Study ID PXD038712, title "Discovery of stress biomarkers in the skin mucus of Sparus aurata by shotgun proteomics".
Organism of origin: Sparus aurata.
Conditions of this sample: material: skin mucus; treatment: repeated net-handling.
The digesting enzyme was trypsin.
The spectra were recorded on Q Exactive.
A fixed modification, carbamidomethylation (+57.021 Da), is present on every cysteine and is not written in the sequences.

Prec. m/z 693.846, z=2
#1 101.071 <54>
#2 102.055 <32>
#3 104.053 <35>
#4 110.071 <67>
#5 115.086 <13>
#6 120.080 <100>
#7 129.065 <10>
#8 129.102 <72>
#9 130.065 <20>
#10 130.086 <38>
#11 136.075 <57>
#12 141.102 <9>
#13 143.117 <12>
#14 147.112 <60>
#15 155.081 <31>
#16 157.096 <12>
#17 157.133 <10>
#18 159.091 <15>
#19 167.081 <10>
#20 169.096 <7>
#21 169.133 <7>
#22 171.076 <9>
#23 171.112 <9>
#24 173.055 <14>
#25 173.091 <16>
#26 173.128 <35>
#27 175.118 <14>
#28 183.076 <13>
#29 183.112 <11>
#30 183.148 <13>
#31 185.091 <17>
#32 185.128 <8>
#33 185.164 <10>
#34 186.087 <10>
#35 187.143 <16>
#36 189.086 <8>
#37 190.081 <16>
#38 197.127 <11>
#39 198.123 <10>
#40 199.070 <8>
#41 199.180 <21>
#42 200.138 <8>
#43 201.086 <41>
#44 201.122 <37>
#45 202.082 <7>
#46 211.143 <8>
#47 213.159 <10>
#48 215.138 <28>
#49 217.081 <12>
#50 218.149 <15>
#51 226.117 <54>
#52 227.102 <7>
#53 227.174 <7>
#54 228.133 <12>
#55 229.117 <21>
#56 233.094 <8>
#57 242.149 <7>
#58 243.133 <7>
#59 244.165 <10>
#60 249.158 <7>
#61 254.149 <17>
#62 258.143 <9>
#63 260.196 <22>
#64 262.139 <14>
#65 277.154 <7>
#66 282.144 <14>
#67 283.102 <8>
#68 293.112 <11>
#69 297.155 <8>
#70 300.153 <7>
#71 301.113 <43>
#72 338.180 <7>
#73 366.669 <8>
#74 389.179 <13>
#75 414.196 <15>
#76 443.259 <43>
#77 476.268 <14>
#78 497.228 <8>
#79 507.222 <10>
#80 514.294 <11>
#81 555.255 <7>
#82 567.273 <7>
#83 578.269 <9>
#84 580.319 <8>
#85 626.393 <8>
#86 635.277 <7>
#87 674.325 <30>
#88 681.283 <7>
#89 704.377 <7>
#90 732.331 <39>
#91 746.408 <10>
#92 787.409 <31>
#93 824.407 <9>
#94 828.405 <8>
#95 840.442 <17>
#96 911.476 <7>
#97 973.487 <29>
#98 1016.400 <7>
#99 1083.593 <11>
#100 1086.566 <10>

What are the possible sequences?
DGQLWLCAPQAK - 99%

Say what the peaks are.
101.071 (Imm-Q), 129.102 (y1-H2O), 130.086 (y1-NH3), 147.112 (y1), 159.091 (Imm-W), 173.055 (b2), 200.138 (y2-H2O), 201.122 (y2-NH3), 218.149 (y2), 283.102 (b3-H2O), 297.155 (internal APQ), 301.113 (b3), 414.196 (b4), 443.259 (y4), 514.294 (y5), 674.325 (y6), 787.409 (y7), 973.487 (y8), 1086.566 (y9)